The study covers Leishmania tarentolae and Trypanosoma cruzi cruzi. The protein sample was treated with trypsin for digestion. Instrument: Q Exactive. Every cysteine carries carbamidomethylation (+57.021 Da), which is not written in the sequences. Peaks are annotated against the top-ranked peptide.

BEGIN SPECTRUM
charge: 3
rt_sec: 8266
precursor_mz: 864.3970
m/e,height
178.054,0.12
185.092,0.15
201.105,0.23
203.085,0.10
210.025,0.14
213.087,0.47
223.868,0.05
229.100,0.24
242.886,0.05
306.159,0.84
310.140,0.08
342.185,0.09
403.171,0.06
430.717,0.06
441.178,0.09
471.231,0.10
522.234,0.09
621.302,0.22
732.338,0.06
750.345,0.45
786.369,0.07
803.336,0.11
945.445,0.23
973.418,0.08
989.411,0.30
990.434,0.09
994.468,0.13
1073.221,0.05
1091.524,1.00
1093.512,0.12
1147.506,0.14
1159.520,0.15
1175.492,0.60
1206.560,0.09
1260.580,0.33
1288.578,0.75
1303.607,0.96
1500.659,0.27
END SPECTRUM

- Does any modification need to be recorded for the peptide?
  The answer is no.

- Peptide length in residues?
  21 residues.

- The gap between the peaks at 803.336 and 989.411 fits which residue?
  The peaks are 186.075 apart, matching tryptophan (W) with residue mass 186.079.

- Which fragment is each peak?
  y9 at 1091.524 | y11 at 1303.607 | y2 at 306.159 | b10 at 1288.578 | b9 at 1175.492 | int PD at 213.087 | y6 at 750.345 | y20²⁺ at 1260.580 | b8 at 989.411 | b12 at 1500.659 | int PM at 229.100 | int PM-CO at 201.105 | y5 at 621.302 | int PD-CO at 185.092 | a9 at 1147.506 | y8 at 994.468 | b7 at 803.336 | b2 at 203.085 | int PML at 342.185 | int PDPM at 441.178 | y10 at 1206.560 | y4 at 522.234 | int PDP at 310.140 | y6-H2O at 732.338

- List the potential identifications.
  {"AMAEERDWWLPDPMLEVTDMR": "high, 99%"}

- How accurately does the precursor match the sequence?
  The m/z calculates to 864.3958, so the error is +1.4 ppm.

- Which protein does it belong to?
  Uncharacterized protein (LtaPh_2209500, A0A640KGX4, Leishmania tarentolae), residues 971 to 991.

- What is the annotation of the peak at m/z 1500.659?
  That peak, m/z 1500.659, is b12: the first 12 residues (AMAEERDWWLPD), charge 1+.